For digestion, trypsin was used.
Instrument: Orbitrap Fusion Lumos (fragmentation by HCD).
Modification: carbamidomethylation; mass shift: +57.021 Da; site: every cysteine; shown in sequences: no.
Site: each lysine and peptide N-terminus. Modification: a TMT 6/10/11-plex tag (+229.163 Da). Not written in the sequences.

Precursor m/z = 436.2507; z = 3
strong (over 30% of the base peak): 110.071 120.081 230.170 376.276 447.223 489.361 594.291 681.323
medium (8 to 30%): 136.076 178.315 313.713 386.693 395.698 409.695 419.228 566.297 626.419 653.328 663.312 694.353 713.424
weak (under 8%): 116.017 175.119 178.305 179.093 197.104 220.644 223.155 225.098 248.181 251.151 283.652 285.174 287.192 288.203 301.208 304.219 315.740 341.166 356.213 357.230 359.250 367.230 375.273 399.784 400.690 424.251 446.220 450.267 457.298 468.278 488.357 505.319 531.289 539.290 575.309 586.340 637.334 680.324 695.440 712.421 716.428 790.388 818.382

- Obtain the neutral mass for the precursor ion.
  That works out to 1305.730 Da: (m/z − 1.00728) × 3.

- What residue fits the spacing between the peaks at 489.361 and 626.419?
  The spacing comes out at 137.058. That corresponds to histidine (H), residue mass 137.059.

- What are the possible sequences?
  GCFSHLK (confidence 99%)

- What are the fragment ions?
  110.071 imm. H, 120.081 imm. F, 197.104 internal SH-CO, 223.155 internal HL-CO, 225.098 internal SH, 230.170 cleaved tag, 251.151 internal HL, 287.192 b1, 313.713 y3^2+, 357.230 y4^2+, 359.250 y1-NH3, 376.276 y1, 400.690 b5-H2O^2+, 409.695 b5^2+, 419.228 a2, 447.223 b2, 489.361 y2, 566.297 a3, 594.291 b3, 626.419 y3, 653.328 a4, 663.312 b4-H2O, 681.323 b4, 695.440 y4-H2O, 790.388 a5, 818.382 b5